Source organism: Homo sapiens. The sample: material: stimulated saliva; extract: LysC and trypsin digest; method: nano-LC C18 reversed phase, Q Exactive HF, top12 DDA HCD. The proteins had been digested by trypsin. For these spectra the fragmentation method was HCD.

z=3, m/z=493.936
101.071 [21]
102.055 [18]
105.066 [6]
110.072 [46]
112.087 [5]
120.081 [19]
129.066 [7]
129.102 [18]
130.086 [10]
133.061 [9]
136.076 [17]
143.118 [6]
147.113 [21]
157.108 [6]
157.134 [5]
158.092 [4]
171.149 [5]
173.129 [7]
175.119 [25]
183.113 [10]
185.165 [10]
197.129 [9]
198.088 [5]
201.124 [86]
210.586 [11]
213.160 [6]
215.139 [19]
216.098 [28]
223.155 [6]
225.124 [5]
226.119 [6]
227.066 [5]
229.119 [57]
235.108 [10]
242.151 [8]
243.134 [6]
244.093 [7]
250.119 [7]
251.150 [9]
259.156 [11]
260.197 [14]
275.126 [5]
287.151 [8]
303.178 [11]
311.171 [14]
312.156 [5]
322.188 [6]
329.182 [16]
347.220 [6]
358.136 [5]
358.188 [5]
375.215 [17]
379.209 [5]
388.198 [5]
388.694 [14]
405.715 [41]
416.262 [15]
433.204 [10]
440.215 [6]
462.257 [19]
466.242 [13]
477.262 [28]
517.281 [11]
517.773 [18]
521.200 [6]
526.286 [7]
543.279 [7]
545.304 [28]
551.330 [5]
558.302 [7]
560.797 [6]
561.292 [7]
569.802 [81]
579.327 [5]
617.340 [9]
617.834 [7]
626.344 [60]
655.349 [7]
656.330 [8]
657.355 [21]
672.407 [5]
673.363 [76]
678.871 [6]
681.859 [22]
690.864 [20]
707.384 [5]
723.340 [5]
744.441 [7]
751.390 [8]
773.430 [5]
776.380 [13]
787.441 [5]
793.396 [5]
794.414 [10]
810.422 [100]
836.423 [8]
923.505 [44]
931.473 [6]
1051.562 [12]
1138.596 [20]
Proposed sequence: VQ[+0.9840]ISQLHQEIQR
Posterior probability: 99%
Close rivals: nothing close
Modifications: deamidation on Q2
Theoretical neutral mass: 1478.7841 Da
Protein's organism: Homo sapiens
Residues whose order the peaks leave open: none
Peak identities:
  101.071 Imm-Q
  102.055 Imm-E
  110.072 Imm-H
  112.087 Imm-R-NH3
  157.108 y1-H2O
  158.092 y1-NH3
  175.119 y1
  198.088 internal SQ-H2O
  201.124 a2
  215.139 internal Q[+0.9840]I-CO
  216.098 internal SQ
  223.155 internal LH-CO
  229.119 b2
  242.151 internal QL
  243.134 internal Q[+0.9840]I
  251.150 internal LH
  303.178 y2
  311.171 internal ISQ-H2O
  329.182 internal ISQ
  379.209 internal QLH
  405.715 y6 2+
  416.262 y3
  462.257 y7 2+
  466.242 internal SQLH
  517.281 y8-H2O 2+
  517.773 y8-NH3 2+
  526.286 y8 2+
  545.304 y4
  560.797 y9-H2O 2+
  561.292 y9-NH3 2+
  569.802 y9 2+
  617.340 y10-H2O 2+
  617.834 y10-NH3 2+
  626.344 y10 2+
  655.349 y5-H2O
  656.330 y5-NH3
  673.363 y5
  681.859 y11-H2O 2+
  690.864 y11 2+
  793.396 y6-NH3
  810.422 y6
  923.505 y7
  1051.562 y8
  1138.596 y9